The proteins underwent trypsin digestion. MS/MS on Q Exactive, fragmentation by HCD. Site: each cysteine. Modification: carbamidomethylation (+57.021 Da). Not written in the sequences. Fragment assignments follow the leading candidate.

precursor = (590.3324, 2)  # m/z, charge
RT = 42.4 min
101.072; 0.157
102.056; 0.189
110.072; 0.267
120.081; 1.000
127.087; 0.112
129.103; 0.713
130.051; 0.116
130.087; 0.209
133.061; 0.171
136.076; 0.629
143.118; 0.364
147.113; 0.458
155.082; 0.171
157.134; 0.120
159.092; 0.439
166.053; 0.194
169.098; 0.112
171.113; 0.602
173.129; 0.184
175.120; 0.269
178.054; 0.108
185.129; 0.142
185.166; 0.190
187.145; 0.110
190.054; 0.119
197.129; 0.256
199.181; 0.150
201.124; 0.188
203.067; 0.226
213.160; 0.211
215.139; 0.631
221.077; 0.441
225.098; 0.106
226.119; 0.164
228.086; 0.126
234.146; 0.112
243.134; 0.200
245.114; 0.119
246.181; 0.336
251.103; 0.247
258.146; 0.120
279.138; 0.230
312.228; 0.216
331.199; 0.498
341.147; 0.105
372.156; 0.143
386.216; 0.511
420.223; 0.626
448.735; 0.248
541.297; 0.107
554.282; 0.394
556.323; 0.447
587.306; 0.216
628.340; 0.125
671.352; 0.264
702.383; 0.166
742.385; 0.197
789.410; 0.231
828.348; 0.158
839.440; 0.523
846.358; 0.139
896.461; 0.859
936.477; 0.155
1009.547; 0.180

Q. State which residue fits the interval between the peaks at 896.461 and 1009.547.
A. Gap: 113.086 | Match: leucine or isoleucine (L/I) | Residue mass: 113.084

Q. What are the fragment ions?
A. 175.120 [y1+ +R], 386.216 [y3+ +PN], 556.323 [y5+ +GL], 671.352 [y6+ +D], 742.385 [y7+ +A], 839.440 [y8+ +P], 420.223 [y8++], 896.461 [y9+ +G], 448.735 [y9++], 1009.547 [y10+ +I], 171.113 [b2+ +VA], 143.118 [a2+], 226.119 [int GPA], 341.147 [int GPAD]

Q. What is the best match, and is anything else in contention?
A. VAIGPADGLPNR
Estimated confidence: secure, 99%

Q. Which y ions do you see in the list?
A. y1, y3, y5, y6, y7, y8, y9 and y10.

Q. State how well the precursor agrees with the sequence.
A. The m/z calculates to 590.3277, so the error is +8.0 ppm.

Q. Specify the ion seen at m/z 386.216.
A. m/z 386.216 represents y3+, namely the last 3 residues (PNR), charge 1+.

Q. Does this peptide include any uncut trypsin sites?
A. No, none.